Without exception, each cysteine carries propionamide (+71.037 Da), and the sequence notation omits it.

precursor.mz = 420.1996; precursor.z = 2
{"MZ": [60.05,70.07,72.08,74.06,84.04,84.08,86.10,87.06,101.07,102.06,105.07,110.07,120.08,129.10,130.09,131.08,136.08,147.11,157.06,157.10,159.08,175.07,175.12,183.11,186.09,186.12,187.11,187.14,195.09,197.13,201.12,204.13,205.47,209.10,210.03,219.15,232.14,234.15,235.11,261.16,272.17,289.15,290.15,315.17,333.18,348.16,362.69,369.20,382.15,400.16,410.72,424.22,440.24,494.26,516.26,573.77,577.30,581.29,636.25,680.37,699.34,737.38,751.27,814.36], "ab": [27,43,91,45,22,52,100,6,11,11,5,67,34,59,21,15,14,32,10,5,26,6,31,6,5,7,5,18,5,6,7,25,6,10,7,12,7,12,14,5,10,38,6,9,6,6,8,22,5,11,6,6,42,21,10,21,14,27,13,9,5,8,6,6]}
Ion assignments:
- y1, 175.12
- y2, 232.14
- y3, 369.20
- y4, 440.24
- b3, 400.16
- b3-H2O, 382.15
- imm(H), 110.07
- imm(F), 120.08
Interpretation: HFDAHGR
How sure: 65%
Other contenders: TESSTEGK via the M+1 peak (prob. 5%)
The fragments do not clearly separate these candidates.

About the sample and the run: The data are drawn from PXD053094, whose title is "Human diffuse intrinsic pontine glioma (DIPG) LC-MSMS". Source organism: Homo sapiens. Sample details: material: anti-Flag immunoprecipitate from whole-cell lysate; extract: Flag affinity pull-down, SDS-PAGE gel bands. Digestion of the proteins employed trypsin. Data were collected with HCD fragmentation on Q Exactive HF.